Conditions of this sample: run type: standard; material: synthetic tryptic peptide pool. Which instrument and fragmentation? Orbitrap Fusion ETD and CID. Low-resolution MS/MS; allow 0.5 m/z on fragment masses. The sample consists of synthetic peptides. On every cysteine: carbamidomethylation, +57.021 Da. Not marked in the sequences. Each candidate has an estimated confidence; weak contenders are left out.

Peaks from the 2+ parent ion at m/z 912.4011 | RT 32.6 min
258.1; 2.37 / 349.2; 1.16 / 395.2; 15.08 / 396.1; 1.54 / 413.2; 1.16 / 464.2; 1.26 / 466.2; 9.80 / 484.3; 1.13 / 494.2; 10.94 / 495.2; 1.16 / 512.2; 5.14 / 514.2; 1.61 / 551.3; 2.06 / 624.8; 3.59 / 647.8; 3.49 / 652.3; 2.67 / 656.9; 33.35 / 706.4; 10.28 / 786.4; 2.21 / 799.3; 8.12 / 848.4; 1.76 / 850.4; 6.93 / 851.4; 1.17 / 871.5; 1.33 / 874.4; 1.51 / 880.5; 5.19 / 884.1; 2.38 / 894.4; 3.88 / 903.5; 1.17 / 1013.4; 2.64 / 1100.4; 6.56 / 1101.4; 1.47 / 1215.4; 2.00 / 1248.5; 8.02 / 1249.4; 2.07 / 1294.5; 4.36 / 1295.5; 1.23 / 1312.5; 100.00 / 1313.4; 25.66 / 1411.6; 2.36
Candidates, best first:
1. EPWVPDSVDM(+15.99)TSAM(+15.99)AR (99%)
Explained intensity: 80%
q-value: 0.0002
Peaks accounted for: 395.2 [b3-H2O+]; 396.1 [b3-H2O+ 13C]; 413.2 [b3+]; 464.2 [y4+]; 494.2 [b4-H2O+]; 512.2 [b4+]; 551.3 [y5+]; 647.8 [y12-H2O++]; 652.3 [y6+]; 656.9 [y12++]; 706.4 [y13++ or b6-H2O+]; 799.3 [y7+]; 1013.4 [y9+]; 1100.4 [y10+]; 1101.4 [y10+ 13C]; 1215.4 [y11+]; 1294.5 [y12-H2O+]; 1312.5 [y12+]; 1313.4 [y12+ 13C]; 1411.6 [y13+]